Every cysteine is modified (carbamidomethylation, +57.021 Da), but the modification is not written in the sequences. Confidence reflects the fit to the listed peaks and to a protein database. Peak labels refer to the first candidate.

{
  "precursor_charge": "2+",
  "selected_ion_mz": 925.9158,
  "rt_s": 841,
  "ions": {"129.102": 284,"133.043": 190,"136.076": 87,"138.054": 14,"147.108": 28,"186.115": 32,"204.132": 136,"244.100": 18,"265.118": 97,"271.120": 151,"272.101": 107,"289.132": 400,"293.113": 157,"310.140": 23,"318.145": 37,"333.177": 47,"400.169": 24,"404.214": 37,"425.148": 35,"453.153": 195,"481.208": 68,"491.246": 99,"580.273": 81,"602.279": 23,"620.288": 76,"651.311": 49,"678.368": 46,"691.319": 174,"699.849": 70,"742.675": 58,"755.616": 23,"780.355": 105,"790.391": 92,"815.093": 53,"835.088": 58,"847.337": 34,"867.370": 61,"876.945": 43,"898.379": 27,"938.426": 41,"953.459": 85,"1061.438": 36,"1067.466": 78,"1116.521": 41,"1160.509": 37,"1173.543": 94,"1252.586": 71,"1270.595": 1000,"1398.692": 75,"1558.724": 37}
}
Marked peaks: y1-H2O = 129.10; immonium C(cam) = 133.04; immonium Y = 136.08; y2 = 204.13; a2 = 265.12; int. CK = 289.13; b2 = 293.11; int. PGY = 318.15; y3 = 333.18; y4 = 404.21; a3 = 425.15; int. PGYY = 481.21; y5 = 491.25; int. PGYYV = 580.27; y6-H2O = 602.28; y6 = 620.29; int. PGYYVA = 651.31; y7 = 691.32; y13(2+) = 699.85; y8 = 790.39; b7 = 898.38; y9 = 953.46; b8 = 1061.44; y10 = 1116.52; b9 = 1160.51; y11 = 1173.54; y12-H2O = 1252.59; y12 = 1270.60; y13 = 1398.69; y14 = 1558.72
Assignment: YECKPGYYVAESAEGK
Est. probability: 99%
Also possible: none
PTMs: only the fixed ones; Theoretical neutral mass: 1849.8193 Da; Precursor error: -1.2 ppm; Share of listed intensity explained: 76%; Source protein: Pappalysin-2 (PAPPA2, Q9BXP8); Organism: Homo sapiens; Measured neutral mass: 1849.817 Da

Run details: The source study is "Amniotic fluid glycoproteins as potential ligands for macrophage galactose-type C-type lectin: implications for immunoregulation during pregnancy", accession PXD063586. Sample organism: Homo sapiens. Proteins were digested with trypsin. The data come from Orbitrap Exploris 480.